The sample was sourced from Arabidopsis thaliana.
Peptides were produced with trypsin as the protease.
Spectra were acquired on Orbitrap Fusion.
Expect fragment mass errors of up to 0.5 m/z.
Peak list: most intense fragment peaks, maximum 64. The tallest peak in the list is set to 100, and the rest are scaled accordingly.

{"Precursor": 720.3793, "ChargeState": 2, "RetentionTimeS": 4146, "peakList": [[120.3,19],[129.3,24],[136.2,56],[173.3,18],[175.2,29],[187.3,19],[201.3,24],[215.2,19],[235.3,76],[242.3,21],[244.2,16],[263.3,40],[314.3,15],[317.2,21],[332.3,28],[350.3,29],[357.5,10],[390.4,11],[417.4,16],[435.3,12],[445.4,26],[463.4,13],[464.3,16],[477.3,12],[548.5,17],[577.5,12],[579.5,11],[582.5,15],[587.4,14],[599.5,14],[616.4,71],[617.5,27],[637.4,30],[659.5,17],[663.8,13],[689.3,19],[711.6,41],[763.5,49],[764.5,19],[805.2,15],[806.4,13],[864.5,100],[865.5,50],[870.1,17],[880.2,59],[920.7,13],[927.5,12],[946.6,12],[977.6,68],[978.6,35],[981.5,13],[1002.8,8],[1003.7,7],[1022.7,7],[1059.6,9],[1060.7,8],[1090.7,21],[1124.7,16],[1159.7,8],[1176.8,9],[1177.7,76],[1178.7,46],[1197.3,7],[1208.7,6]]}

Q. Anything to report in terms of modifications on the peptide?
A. No.

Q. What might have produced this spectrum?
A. YVSLLTFPESQR
Conf.: almost certain

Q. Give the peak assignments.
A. 120.3 = Imm-F, 175.2 = y_1, 235.3 = a_2, 263.3 = b_2, 332.3 = b_3-H2O, 350.3 = b_3, 390.4 = y_3, 435.3 = a_4, 445.4 = b_4-H2O, 463.4 = b_4, 548.5 = a_5, 599.5 = y_5-NH3, 616.4 = y_5, 617.5 = y_5 M+1, 659.5 = b_6-H2O, 711.6 = parent-H2O 2+, 763.5 = y_6, 764.5 = y_6 M+1, 864.5 = y_7, 865.5 = y_7 M+1, 977.6 = y_8, 978.6 = y_8 M+1, 1022.7 = a_9, 1090.7 = y_9, 1159.7 = y_10-H2O, 1177.7 = y_10, 1178.7 = y_10 M+1

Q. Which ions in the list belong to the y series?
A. y1, y3, y5, y6, y7, y8, y9 and y10.